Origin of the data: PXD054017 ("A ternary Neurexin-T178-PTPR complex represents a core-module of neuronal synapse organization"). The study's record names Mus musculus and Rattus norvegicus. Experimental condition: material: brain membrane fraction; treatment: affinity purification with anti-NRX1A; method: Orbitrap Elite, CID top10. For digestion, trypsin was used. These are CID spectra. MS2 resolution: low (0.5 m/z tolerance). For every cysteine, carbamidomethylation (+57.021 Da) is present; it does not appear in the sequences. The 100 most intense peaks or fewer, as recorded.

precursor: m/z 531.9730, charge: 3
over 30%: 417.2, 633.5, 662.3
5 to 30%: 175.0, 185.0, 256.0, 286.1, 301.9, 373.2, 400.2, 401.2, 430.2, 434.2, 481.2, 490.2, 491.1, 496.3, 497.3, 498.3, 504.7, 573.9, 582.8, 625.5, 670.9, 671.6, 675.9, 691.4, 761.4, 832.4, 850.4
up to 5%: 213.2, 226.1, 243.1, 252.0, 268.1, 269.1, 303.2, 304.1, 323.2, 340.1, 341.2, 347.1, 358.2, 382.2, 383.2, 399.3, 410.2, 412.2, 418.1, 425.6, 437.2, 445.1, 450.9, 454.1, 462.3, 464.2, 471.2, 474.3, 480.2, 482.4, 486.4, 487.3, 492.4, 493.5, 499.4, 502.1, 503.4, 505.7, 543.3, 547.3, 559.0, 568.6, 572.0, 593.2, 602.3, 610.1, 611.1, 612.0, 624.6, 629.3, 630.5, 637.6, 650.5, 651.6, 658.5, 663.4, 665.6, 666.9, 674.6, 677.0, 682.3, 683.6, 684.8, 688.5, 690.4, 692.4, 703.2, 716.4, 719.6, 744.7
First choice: GALSRPVLEGALGTPR [confident, 99%]
Mods: none
Molecular formula: C69H120N22O21
Theoretical neutral mass: 1592.8998 Da
Share of listed intensity explained: 20%
Cleavages seen: 5 of 15
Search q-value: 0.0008
Order taken from the database: G1-S4, R5-A11, P15-R16
Identified fragments:
| m/z | ion |
|---|---|
| 373.2 | y3 |
| 430.2 | y4 |
| 543.3 | y5 |
| 582.8 | b12^2 |
| 633.5 | y12^2 |
| 662.3 | b14^2 |